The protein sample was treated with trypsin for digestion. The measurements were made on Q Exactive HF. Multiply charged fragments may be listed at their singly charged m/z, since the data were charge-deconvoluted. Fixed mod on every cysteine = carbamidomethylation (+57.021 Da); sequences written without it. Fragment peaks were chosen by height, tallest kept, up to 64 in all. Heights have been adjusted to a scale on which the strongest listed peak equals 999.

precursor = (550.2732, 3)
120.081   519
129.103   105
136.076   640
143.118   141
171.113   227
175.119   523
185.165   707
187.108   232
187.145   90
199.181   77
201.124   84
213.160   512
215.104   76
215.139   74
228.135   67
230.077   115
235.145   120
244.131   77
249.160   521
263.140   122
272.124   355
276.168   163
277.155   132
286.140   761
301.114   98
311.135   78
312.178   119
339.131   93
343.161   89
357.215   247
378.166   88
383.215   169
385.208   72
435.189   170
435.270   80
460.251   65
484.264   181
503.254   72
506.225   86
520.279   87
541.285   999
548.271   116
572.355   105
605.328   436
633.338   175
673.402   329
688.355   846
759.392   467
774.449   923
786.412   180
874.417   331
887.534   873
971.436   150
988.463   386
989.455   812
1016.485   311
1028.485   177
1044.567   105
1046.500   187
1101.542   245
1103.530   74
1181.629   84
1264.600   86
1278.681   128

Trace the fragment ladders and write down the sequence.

Given a precursor m/z of 550.2732 and a charge of 3+, the neutral mass equals 1647.798 Da.

Reading from the C-terminal end, the y series starts at water plus a proton (19.018):
y1 175.119: +156.101 = R
y2 312.178: +137.059 = H
y3 383.215: +71.037 = A
y4 484.264: +101.049 = T
y5 541.285: +57.021 = G
y6 688.355: +147.070 = F
y7 759.392: +71.037 = A
y8 874.417: +115.025 = D
y9 988.463: +114.046 = N
y10 1101.542: +113.079 = L/I
y11 1264.600: +163.058 = Y
From the last y ion up to MH+: 384.21 = a gap, not read here

The b ladder begins at 1.007 (a proton) and is read from the N-terminus:
b2 171.113: +170.106 = a gap that may be A + V, or G + L/I (this step gives no order)
b3 286.140: +115.027 = D
b4 385.208: +99.068 = V
b5 548.271: +163.063 = Y

Reading, N- to C-terminus: <gap 170.106>DVYLNDAFGTAHR (unresolved stretches are given as masses). Any L could be I.

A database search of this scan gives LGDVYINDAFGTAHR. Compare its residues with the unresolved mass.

170.106 = LG (calculated 170.106)
Whole peptide: calculated 1647.801 Da, measured 1647.798.

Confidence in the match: high
Explained peaks:
120.081 → F immonium
136.076 → Y immonium
143.118 → a2
171.113 → b2
175.119 → y1
187.108 → internal DV-CO
215.104 → internal DV
228.135 → internal IN
230.077 → internal ND
235.145 → internal VY-CO
249.160 → internal YI-CO
263.140 → internal VY
272.124 → internal GDV
277.155 → internal YI
286.140 → b3
301.114 → internal NDA
312.178 → y2
343.161 → internal IND
357.215 → a4
378.166 → internal DVY
383.215 → y3
385.208 → b4
435.189 → internal GDVY
484.264 → y4
506.225 → internal YIND
520.279 → a5
541.285 → y5
548.271 → b5
688.355 → y6
759.392 → y7
874.417 → y8
971.436 → y9-NH3
988.463 → y9
1101.542 → y10
1264.600 → y11